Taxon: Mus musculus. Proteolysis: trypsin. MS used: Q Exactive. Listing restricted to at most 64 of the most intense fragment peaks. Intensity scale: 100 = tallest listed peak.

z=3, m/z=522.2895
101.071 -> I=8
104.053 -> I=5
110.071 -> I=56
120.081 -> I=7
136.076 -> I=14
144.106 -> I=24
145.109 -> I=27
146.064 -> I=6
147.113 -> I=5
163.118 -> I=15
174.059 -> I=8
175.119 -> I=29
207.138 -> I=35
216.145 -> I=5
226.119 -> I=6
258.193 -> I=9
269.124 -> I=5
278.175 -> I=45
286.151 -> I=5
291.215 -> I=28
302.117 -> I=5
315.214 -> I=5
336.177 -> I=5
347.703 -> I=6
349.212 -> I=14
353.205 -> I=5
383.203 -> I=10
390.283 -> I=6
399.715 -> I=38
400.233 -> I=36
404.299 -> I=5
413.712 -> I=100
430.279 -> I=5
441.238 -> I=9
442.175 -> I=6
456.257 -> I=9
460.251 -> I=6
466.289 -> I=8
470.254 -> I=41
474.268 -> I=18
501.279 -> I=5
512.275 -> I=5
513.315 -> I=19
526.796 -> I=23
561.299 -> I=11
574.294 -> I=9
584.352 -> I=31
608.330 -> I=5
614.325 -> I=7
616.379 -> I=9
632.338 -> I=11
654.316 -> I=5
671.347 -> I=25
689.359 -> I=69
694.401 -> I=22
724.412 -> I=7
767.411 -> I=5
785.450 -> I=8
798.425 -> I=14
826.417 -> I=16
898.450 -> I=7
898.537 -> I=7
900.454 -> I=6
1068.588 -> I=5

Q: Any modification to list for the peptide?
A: Yep: an iTRAQ 4-plex tag on the N-terminus.

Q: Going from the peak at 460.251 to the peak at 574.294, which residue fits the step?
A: A difference of 114.043 is observed; it matches asparagine (N), residue mass 114.043.

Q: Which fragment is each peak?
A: y1 = 175.119, y4 = 460.251, y5 = 574.294, y6 = 671.347, y6 2+ = 336.177, b2 = 353.205, b3 = 466.289, b5 = 694.401, b5 2+ = 347.703, y6-NH3 = 654.316, Imm-H = 110.071, cleaved tag = 145.109

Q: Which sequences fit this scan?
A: {"[iTRAQ4plex]-HALLDVTPNAVDR": "high"}

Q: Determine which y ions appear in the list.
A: y1, y4, y5 and y6.

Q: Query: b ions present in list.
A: b2, b3 and b5.

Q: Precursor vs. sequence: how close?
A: By calculation the m/z is 522.2903, which means an error of -1.5 ppm.

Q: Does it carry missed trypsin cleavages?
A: Zero.